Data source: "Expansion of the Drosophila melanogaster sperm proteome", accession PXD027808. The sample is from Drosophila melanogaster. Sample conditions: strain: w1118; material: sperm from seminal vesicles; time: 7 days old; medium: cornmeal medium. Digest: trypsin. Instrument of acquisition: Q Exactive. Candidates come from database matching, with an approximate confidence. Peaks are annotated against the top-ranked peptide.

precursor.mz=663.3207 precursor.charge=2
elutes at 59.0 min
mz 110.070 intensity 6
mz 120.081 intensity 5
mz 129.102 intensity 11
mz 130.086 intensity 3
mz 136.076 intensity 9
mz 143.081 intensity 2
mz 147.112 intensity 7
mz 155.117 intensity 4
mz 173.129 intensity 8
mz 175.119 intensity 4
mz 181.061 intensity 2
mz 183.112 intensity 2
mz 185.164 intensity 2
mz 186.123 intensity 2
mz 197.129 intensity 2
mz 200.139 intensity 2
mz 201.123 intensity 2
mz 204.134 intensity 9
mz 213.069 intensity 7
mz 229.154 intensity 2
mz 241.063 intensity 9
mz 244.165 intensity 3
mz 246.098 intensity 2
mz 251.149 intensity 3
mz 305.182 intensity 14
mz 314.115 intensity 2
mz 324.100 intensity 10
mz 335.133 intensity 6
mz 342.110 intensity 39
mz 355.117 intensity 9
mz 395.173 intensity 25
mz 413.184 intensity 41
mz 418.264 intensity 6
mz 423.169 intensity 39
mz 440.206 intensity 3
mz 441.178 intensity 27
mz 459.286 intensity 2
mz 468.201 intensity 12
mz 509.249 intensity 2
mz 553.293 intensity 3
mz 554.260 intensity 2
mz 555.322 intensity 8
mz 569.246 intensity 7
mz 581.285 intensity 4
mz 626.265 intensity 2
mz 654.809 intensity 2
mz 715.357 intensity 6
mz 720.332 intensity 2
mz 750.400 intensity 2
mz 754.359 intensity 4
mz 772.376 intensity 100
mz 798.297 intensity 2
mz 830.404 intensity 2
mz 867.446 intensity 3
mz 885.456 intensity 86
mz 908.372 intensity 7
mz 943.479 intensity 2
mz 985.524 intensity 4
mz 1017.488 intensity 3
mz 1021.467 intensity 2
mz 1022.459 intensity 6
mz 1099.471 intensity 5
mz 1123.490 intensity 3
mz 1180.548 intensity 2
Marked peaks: Imm-H = 110.070, y1-H2O = 129.102, y1-NH3 = 130.086, y1 = 147.112, int(TV-CO) = 173.129, int(TV-H2O) = 183.112, y2-H2O = 186.123, int(TV) = 201.123, y2 = 204.134, a2 = 213.069, b2 = 241.063, int(HL) = 251.149, y3 = 305.182, a3 = 314.115, b3-H2O = 324.100, b3 = 342.110, int(GC[+57.0215]H) = 355.117, a4 = 413.184, y4 = 418.264, b4-H2O = 423.169, b4 = 441.178, int(IGC[+57.0215]H) = 468.201, b5 = 554.260, y5 = 555.322, precursor-NH3 2+ = 654.809, y6 = 715.357, y7-H2O = 754.359, y7 = 772.376, y8-H2O = 867.446, y8 = 885.456, b8 = 908.372, b9 = 1021.467
Best match: C[+39.9949]PTVIGC[+57.0215]HLTGK
Chance of being right: 0.75
Observed mass: 1324.627 Da